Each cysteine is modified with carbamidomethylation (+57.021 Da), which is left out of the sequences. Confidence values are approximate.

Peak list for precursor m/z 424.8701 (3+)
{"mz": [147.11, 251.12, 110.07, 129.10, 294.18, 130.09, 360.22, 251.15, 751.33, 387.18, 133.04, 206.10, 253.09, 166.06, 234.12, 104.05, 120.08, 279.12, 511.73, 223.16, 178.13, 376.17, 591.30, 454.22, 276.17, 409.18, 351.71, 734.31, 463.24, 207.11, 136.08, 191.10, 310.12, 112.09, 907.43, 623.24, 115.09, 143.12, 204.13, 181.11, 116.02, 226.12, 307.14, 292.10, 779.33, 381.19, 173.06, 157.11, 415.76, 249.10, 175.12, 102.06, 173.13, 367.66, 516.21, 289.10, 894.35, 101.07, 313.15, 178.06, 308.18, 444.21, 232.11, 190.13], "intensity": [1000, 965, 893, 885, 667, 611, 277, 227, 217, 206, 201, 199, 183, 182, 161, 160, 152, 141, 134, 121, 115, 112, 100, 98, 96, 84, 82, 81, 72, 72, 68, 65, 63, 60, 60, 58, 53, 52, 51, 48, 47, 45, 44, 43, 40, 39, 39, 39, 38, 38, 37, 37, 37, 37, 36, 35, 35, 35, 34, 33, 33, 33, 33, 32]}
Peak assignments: 147.11 = y1 +K, 307.14 = y2 +C, 463.24 = y3 +R, 591.30 = y4 +Q, 751.33 = y5 +C, 376.17 = y5(2+), 907.43 = y7 +GV, 454.22 = y7(2+), 511.73 = y8(2+) +D, 387.18 = y9(3+) +H, 251.15 = b2 +LH, 129.10 = y1-H2O, 130.09 = y1-NH3, 734.31 = y5-NH3, 367.66 = y5-NH3(2+), 223.16 = a2, 310.12 = int HDG, 409.18 = int HDGV, 101.07 = Imm-Q, 110.07 = Imm-H, 112.09 = Imm-R-NH3, 133.04 = Imm-C(cam)
ID: LHDGVCQRCK
Estimated probability: 0.99
Formula: C50H85N19O16S2
Precursor mass error: +1.7 ppm
Bonds covered: 8 of 9
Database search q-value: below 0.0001
Measured neutral mass: 1271.588 Da
Residues whose order the peaks leave open: G4-V5

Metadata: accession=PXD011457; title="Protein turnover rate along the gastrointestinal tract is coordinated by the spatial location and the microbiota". The origin of the sample is Mus musculus. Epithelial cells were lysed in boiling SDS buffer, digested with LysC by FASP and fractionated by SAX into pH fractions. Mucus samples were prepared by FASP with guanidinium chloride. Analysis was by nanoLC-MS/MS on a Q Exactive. Experimental condition: fraction: SAX fraction pH 11. Frag. method: HCD.